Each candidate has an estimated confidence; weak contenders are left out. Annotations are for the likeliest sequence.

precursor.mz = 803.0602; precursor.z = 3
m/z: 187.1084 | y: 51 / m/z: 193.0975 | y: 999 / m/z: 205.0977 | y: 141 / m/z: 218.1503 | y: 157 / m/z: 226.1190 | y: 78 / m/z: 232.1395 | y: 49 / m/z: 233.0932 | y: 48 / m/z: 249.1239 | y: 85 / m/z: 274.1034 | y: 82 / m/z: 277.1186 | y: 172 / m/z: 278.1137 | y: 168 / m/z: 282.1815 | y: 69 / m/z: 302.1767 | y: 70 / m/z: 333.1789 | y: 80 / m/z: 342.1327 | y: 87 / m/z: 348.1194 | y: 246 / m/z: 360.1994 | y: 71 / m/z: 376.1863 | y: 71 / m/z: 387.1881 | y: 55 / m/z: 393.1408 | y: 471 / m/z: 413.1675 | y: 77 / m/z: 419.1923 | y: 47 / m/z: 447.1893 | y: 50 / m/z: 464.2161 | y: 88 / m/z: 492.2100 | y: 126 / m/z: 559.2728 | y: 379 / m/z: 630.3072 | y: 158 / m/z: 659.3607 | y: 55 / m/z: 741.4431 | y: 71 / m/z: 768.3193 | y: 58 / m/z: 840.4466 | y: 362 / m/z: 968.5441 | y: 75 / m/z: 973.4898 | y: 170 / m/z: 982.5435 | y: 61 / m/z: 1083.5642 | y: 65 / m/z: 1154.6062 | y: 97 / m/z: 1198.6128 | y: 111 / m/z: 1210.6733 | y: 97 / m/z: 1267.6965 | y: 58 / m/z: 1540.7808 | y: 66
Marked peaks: 218.1503 is y2 | 333.1789 is y3 | 559.2728 is y5 | 630.3072 is y6 | 840.4466 is y8 | 968.5441 is y9 | 1083.5642 is y10 | 1154.6062 is y11 | 1267.6965 is y12 | 1540.7808 is y15 | 278.1137 is b2 | 393.1408 is b3 | 492.2100 is b4 | 768.3193 is b6 | 973.4898 is b18++ | 193.0975 is a1 | 464.2161 is a4 | 187.1084 is int(VS) | 249.1239 is int(FE-CO) | 274.1034 is int(SGE) | 277.1186 is int(FE) | 282.1815 is int(PIA) | 342.1327 is int(PED) | 376.1863 is int(VFE) | 387.1881 is int(SGEL) | 413.1675 is int(APED) | 419.1923 is int(GDVF)
Plausible peptides: {"[+57.0215]-YGDVFEVSGELADKPIAPEDAK": "75%"}

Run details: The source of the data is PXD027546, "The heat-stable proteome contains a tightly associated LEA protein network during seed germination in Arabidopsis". The sample was prepared from Arabidopsis thaliana. Proteins were proteolysed with trypsin. Which instrument and fragmentation? Q Exactive HF and HCD.